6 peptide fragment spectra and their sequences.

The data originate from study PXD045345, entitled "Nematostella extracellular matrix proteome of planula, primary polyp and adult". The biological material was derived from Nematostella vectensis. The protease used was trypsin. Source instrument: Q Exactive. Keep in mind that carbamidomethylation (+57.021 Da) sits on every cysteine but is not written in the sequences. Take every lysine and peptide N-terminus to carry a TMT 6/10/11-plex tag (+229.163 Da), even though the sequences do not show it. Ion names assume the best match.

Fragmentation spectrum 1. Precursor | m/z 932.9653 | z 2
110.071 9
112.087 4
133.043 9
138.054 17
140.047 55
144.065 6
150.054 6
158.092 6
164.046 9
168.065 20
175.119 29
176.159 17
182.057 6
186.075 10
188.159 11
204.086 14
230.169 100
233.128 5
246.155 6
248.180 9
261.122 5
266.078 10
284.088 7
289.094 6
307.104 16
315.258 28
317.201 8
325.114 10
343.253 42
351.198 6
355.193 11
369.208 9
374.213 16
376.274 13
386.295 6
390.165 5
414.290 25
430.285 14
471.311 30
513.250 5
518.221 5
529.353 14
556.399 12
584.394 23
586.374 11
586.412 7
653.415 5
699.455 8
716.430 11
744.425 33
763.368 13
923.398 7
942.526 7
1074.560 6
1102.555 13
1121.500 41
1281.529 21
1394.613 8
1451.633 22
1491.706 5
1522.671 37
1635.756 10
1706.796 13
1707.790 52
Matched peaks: {"y1 +R": 175.12, "y2 +A": 246.16, "y3 +Q": 374.21, "y6 +PYE": 763.37, "y7 +C": 923.40, "y9 +PT": 1121.50, "y10 +C": 1281.53, "y11 +L": 1394.61, "y12 +G": 1451.63, "y13 +A": 1522.67, "b1 +L": 343.25, "b2 +A": 414.29, "b3 +G": 471.31, "b4 +L": 584.39, "b5 +C": 744.43, "b7 +PT": 942.53, "b8 +C": 1102.56, "b11 +PYE": 1491.71, "y1-NH3": 158.09, "a1": 315.26, "a2": 386.30, "a4": 556.40, "a5": 716.43, "a8": 1074.56, "int PY-CO": 233.13, "int PY": 261.12, "int PYE": 390.17, "int PYEQ": 518.22, "immonium R-NH3": 112.09, "immonium C(cam)": 133.04, "cleaved tag": 230.17}
Peptide call: LAGLCPTCPYEQAR
Estimated confidence: very high
Error: -0.7 ppm
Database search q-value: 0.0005
Protein match: glutathione transferase (NEMVEDRAFT_v1g236609, A7RT47)

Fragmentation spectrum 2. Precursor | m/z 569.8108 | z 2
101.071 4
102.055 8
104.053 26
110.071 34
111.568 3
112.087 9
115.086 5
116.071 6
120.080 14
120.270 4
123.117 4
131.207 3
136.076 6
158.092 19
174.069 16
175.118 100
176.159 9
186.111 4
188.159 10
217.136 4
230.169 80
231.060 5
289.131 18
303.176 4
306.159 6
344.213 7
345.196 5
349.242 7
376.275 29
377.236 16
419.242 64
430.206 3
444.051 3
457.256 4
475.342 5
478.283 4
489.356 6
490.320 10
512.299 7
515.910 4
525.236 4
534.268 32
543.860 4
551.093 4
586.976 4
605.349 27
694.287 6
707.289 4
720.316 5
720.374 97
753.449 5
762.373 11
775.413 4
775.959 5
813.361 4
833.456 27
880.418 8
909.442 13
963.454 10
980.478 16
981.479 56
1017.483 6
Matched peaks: {"y1 +R": 175.12, "y2 +M": 306.16, "y3 +L": 419.24, "y4 +D": 534.27, "b1 +D": 345.20, "b3 +FL": 605.35, "b4 +D": 720.37, "b5 +L": 833.46, "y1-NH3": 158.09, "y2-NH3": 289.13, "immonium M": 104.05, "immonium R-NH3": 112.09, "immonium F": 120.08, "cleaved tag": 230.17}
Peptide call: DFLDLMR
Estimated confidence: high
Error: +1.3 ppm
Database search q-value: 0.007
Protein match: NAD-dependent epimerase/dehydratase domain-containing protein (NEMVEDRAFT_v1g200983, A7RRD1)

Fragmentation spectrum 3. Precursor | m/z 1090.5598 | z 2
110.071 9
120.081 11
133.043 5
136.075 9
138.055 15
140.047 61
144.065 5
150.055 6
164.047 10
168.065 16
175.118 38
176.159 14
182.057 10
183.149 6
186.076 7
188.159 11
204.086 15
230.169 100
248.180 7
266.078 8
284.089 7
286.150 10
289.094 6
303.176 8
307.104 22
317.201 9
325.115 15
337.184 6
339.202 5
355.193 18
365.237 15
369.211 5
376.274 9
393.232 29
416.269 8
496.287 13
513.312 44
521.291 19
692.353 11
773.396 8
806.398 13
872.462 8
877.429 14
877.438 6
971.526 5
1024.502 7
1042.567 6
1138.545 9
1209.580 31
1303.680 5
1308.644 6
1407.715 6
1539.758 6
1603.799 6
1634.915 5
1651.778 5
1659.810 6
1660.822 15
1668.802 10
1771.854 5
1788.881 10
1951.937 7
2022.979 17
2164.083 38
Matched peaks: {"y1 +R": 175.12, "y2 +Q": 303.18, "y4 +PI": 513.31, "y6 +ME": 773.40, "y7 +V": 872.46, "y8 +V": 971.53, "y9 +A": 1042.57, "y11 +FN": 1303.68, "y15": 1659.81, "b1 +Y": 393.23, "b2 +Q": 521.29, "b4 +GN": 692.35, "b5 +N": 806.40, "b6 +A": 877.44, "b7 +F": 1024.50, "b8 +N": 1138.55, "b9 +A": 1209.58, "b10 +V": 1308.64, "b11 +V": 1407.72, "y2-NH3": 286.15, "y4-NH3": 496.29, "a1": 365.24, "int PIQ": 339.20, "immonium F": 120.08, "immonium Y": 136.08, "cleaved tag": 230.17}
Peptide call: YQGNNAFNAVVMEPIQR
Estimated confidence: very high
Error: +0.2 ppm
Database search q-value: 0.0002

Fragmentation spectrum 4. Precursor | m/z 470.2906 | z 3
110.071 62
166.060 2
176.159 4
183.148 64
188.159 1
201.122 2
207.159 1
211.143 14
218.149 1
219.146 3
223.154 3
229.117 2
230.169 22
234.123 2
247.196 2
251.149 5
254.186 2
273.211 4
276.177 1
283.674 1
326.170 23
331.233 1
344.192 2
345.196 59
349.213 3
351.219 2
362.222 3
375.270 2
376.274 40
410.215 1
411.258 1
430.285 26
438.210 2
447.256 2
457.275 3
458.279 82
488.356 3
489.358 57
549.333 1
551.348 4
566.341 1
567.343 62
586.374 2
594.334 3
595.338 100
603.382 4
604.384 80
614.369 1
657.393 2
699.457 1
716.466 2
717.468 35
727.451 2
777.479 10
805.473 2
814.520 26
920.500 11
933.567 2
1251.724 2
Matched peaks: {"y1 +K": 376.27, "y2 +L": 489.36, "y3 +D": 604.38, "y4 +L": 717.47, "y5 +P": 814.52, "b1 +D": 345.20, "b2 +L": 458.28, "b3 +H": 595.34, "b5 +PL": 805.47, "b6 +D": 920.50, "y3-H2O": 586.37, "y4-H2O": 699.46, "y6-H2O": 933.57, "a2": 430.29, "a3": 567.34, "a5": 777.48, "int PL-CO": 183.15, "int LD-CO": 201.12, "int PL": 211.14, "int LH-CO": 223.15, "int LD": 229.12, "int LH": 251.15, "int PLD": 326.17, "immonium H": 110.07, "cleaved tag": 230.17}
Peptide call: DLHPLDLK
Estimated confidence: very high
Error: +0.6 ppm
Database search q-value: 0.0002
Protein match: Tyrosine--tRNA ligase (NEMVEDRAFT_v1g217910, A7SV20)

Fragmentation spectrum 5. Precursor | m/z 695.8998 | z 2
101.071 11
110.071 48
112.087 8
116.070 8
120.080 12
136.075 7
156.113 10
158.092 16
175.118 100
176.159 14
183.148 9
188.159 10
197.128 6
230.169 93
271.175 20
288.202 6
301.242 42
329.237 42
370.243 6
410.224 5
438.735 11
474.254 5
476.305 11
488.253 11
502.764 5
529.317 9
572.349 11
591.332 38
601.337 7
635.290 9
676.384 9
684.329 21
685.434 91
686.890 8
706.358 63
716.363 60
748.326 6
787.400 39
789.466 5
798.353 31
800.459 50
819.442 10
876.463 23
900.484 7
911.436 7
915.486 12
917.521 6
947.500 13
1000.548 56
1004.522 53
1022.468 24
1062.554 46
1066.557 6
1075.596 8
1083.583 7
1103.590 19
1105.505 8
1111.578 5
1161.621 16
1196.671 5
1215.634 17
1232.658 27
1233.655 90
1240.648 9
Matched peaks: {"y1 +R": 175.12, "y2 +L": 288.20, "y6": 572.35, "y7 +L": 685.43, "y8 +D": 800.46, "y9 +D": 915.49, "y10 +F": 1062.55, "b1 +V": 329.24, "b2 +F": 476.31, "b3 +D": 591.33, "b4 +D": 706.36, "b5 +L": 819.44, "b6 +G": 876.46, "b7 +A": 947.50, "b8 +G": 1004.52, "b9 +V": 1103.59, "y1-NH3": 158.09, "y2-NH3": 271.18, "y3-NH3": 370.24, "a1": 301.24, "a9": 1075.60, "precursor-H2O++": 686.89, "immonium R-NH3": 112.09, "immonium F": 120.08, "cleaved tag": 230.17}
Peptide call: VFDDLGAGVLR
Estimated confidence: very high
Error: +2.3 ppm
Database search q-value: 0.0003
Protein match: Kinesin-like protein 6 (NEMVEDRAFT_v1g245960, A7SL10)

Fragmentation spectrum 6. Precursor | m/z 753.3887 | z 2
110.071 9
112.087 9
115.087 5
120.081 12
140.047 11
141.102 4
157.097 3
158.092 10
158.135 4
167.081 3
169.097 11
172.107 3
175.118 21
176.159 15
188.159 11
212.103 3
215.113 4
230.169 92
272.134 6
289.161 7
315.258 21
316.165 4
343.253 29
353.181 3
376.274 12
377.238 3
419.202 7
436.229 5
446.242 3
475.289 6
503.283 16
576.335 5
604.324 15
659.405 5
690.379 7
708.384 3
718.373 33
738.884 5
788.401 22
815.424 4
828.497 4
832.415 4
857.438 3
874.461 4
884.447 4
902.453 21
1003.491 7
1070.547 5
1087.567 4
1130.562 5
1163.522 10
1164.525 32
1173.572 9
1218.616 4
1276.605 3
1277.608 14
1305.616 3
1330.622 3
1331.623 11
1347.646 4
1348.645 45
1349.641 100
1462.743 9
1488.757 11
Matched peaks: {"y1 +R": 175.12, "y3 +GG": 289.16, "y4 +F": 436.23, "y8": 788.40, "y10 +TN": 1003.49, "y11 +C": 1163.52, "b1 +L": 343.25, "b2 +C": 503.28, "b3 +T": 604.32, "b4 +N": 718.37, "b5 +P": 815.42, "b6 +S": 902.45, "b8 +PA": 1070.55, "y1-NH3": 158.09, "y2-NH3": 215.11, "y3-NH3": 272.13, "y4-NH3": 419.20, "b6-H2O": 884.45, "a1": 315.26, "a2": 475.29, "a3": 576.34, "a4": 690.38, "a6": 874.46, "int PAF": 316.17, "int PSPA": 353.18, "immonium R-NH3": 112.09, "immonium F": 120.08, "cleaved tag": 230.17}
Peptide call: LCTNPSPAFGGR
Estimated confidence: very high
Error: -2.1 ppm
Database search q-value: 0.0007
Protein match: Uncharacterized protein (NEMVEDRAFT_v1g126298, A7SPP8)